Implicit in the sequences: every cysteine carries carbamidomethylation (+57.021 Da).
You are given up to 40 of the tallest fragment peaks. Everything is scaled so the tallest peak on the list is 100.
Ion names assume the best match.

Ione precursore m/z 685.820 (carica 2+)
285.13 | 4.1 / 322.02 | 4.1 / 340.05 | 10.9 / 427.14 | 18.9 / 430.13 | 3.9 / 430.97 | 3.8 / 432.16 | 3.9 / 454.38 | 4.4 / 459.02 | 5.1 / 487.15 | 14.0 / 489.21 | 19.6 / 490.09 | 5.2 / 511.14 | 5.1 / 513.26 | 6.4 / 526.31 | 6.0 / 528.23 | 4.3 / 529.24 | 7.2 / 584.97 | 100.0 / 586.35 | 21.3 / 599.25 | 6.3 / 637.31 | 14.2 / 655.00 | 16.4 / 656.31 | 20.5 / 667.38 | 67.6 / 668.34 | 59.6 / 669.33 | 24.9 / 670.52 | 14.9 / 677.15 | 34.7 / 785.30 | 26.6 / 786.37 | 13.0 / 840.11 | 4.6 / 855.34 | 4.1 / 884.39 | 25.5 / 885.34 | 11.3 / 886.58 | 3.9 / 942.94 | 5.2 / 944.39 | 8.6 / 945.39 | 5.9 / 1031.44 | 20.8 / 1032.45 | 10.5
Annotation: [(427.14, "y(4)"), (599.25, "y(6) +GD"), (656.31, "y(7) +G"), (785.30, "y(8) +E"), (884.39, "y(9) +V"), (1031.44, "y(10) +F"), (584.97, "y(11)(2+) +H"), (340.05, "b(3) +TTH"), (487.15, "b(4) +F"), (586.35, "b(5) +V"), (944.39, "b(9)"), (322.02, "b(3)-H2O"), (677.15, "precursor-H2O(2+)"), (786.37, "y(8) M+1"), (885.34, "y(9) M+1"), (945.39, "b(9) M+1"), (1032.45, "y(10) M+1")]
Matches: {"TTHFVEGGDAGNR(+10)": "99%"}
Modifications: a heavy SILAC label on R13 | Monoisotopic mass: 1369.6250 Da | Cleavages seen: 7 of 12 | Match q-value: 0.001 | From protein: Large ribosomal subunit protein uL30 (RPL7, P18124) | Protein positions: 224-236 | Organism: Homo sapiens | Measured neutral mass: 1369.625 Da | Stretches of unproven order: G8-D9, A10-R13

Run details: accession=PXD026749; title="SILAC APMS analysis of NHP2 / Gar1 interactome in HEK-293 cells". The sample was taken from Homo sapiens. Affinity purification coupled to triple SILAC quantification was used to map the interactomes of the box H/ACA RNP core proteins NHP2 and GAR1 in human cells, to identify assembly intermediates and associated factors. GFP-tagged baits were induced for 3 h in stable cell lines, and GFP-Trap immunoprecipitates from differently labelled control and bait cells were pooled and analysed together. Recorded for this sample: strain: HEK293 Flp-In T-REx; material: GFP-Trap immunoprecipitate from whole-cell extract; treatment: doxycycline induction of GFP-tagged bait; time: 3 h induction; extract: SDS-PAGE gel slices, in-gel trypsin digest; mixed silac conditions: parental control cells (light), GFP-NHP2 (medium), GFP-GAR1 (heavy). enzyme=trypsin. Acquisition instrument: LTQ Orbitrap Elite. Fragment tolerance: 0.5 m/z.